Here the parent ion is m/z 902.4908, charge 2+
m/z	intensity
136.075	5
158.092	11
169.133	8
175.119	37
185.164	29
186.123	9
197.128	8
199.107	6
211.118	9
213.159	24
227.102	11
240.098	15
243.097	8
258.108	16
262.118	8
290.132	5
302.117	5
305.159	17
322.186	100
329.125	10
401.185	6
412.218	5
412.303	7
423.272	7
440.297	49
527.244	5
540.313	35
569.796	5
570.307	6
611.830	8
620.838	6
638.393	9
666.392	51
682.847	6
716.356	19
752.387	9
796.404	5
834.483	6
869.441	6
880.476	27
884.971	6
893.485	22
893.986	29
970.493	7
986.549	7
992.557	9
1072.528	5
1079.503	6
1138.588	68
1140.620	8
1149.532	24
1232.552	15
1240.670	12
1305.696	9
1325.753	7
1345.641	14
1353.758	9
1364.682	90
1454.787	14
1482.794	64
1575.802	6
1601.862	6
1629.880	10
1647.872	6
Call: LVARPEPATGFTLEFR (prob. 99%)
Mods: none | Explained intensity: 68% | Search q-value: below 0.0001 | Observed mass: 1802.967 Da
Ion assignments:
* 322.186 = y2
* 1364.682 = y12
* 1138.588 = y10
* 1482.794 = b14
* 666.392 = b6
* 440.297 = b4
* 175.119 = y1
* 185.164 = a2
* 893.986 = precursor-NH3 2+
* 213.159 = b2
* 893.485 = precursor-H2O 2+
* 305.159 = y2-NH3
* 1240.670 = b12
* 158.092 = y1-NH3
* 227.102 = PE internal
* 1353.758 = b13
* 992.557 = b10
* 638.393 = a6
* 752.387 = y13-NH3 2+
* 611.830 = b12-H2O 2+
* 970.493 = y8
* 423.272 = b4-NH3
* 412.303 = a4
* 1325.753 = a13
* 199.107 = PE-CO internal
* 682.847 = y12 2+
* 620.838 = b12 2+
* 869.441 = y7
* 834.483 = b8
* 570.307 = b11 2+
* 569.796 = y10 2+
* 796.404 = y14 2+

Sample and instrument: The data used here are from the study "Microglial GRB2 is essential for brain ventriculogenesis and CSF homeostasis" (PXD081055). Organism of origin: Mus musculus. Experimental condition: material: whole brain; genotype: wild type (Grb2 fl/fl control). Digestion enzyme: trypsin. The instrument in this experiment was Q Exactive Plus; ions were fragmented by HCD.